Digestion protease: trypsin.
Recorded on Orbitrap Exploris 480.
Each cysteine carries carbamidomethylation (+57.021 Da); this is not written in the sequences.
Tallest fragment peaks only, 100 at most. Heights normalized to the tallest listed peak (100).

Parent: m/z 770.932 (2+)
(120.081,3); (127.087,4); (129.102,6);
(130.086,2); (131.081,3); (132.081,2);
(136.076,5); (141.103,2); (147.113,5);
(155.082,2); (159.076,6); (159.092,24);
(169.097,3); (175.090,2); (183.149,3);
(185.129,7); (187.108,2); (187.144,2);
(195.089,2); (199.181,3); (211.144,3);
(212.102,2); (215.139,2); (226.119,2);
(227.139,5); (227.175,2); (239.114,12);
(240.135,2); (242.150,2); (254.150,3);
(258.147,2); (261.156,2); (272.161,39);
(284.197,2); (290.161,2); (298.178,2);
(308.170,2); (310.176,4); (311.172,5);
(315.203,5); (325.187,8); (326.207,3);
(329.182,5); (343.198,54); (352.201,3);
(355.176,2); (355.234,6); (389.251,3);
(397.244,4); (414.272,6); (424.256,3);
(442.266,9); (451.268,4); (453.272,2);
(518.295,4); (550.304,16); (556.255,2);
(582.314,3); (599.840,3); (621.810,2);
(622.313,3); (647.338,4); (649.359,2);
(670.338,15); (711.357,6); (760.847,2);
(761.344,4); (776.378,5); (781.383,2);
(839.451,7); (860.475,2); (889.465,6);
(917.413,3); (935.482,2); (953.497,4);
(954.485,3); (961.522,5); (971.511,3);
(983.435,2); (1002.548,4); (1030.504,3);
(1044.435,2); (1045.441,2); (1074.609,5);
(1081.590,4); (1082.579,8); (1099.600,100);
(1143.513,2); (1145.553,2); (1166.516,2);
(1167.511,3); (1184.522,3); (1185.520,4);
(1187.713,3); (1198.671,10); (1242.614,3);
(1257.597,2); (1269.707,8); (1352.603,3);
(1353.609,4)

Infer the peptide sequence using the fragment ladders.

A precursor at m/z 770.932 with charge 2+ means a neutral mass of 1539.849 Da.

y series, read from the C-terminus, beginning at water plus a proton (19.018):
y1 147.113: +128.095 = K
y2 261.156: +114.043 = N
y3 389.251: +128.095 = K
y4 518.295: +129.044 = E
y5 647.338: +129.043 = E
y6 776.378: +129.040 = E
y7 889.465: +113.087 = L/I
y8 1002.548: +113.083 = L/I
y9 1099.600: +97.052 = P
y10 1198.671: +99.071 = V
y11 1269.707: +71.036 = A
Final y -> MH+: 271.15 = unidentified residues

b ions: N-terminus first, starting mass one proton (1.007):
b2 159.076: +158.069 = a gap that may be A + S, or G + T (this step gives no order)
b3 272.161: +113.085 = L/I
b4 343.198: +71.037 = A
b5 442.266: +99.068 = V

From these steps alone: [158.069]LAVPLLEEEKNK. Each L may be isoleucine.

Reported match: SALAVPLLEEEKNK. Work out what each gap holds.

158.069 Da is SA, whose residues add up to 158.069.
The whole peptide comes to 1539.851 Da, against 1539.849 measured.

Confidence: 0.99
Ions assigned: 129.102 (y1-H2O), 130.086 (y1-NH3), 131.081 (a2), 147.113 (y1), 159.076 (b2), 183.149 (internal-PL-CO), 185.129 (internal-AL), 199.181 (internal-LL-CO), 211.144 (internal-PL), 227.175 (internal-LL), 240.135 (internal-EK-H2O), 254.150 (b3-H2O), 258.147 (internal-EK), 261.156 (y2), 272.161 (b3), 284.197 (internal-LAV), 315.203 (a4), 325.187 (b4-H2O), 343.198 (b4), 355.234 (internal-ALAV), 389.251 (y3), 414.272 (a5), 424.256 (b5-H2O), 442.266 (b5), 453.272 (internal-PLLE), 518.295 (y4), 550.304 (y9^2), 582.314 (internal-PLLEE), 599.840 (y10^2), 647.338 (y5), 711.357 (internal-PLLEEE), 776.378 (y6), 889.465 (y7), 1002.548 (y8), 1081.590 (y9-H2O), 1082.579 (y9-NH3), 1099.600 (y9), 1198.671 (y10), 1269.707 (y11)